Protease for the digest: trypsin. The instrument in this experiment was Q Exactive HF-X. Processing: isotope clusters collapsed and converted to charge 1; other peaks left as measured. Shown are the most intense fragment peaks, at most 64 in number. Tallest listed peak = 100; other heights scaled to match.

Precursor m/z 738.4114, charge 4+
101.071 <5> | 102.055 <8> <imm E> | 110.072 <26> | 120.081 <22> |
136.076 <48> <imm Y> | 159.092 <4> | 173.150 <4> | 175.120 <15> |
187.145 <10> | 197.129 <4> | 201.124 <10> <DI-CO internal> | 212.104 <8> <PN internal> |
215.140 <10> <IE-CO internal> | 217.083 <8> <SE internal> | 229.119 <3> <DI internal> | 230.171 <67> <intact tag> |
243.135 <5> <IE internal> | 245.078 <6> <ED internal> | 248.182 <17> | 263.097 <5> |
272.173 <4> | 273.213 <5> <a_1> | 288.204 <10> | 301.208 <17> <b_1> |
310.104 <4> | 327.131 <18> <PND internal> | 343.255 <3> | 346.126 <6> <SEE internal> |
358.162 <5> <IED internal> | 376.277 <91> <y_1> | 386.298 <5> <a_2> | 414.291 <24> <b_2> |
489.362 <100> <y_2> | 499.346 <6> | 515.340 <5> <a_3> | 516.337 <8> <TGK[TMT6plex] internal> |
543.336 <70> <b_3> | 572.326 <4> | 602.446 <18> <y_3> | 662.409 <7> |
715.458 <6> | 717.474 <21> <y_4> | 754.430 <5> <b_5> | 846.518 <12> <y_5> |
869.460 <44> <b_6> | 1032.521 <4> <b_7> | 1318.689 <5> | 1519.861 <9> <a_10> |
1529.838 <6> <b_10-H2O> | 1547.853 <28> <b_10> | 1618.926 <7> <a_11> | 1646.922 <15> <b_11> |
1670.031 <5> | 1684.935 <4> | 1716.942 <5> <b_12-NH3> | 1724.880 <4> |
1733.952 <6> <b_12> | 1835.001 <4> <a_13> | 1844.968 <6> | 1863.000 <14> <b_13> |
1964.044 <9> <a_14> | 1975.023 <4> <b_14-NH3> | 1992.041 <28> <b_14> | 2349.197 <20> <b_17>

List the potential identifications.
1. [TMT6plex]-AIEPNDYTGK[TMT6plex]VSEEIEDIIK[TMT6plex] (confident)

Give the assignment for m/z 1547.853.
You are looking at b_10 at m/z 1547.853, which corresponds to the first 10 residues (AIEPNDYTGK), charge 1+.

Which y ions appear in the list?
y1, y2, y3, y4 and y5.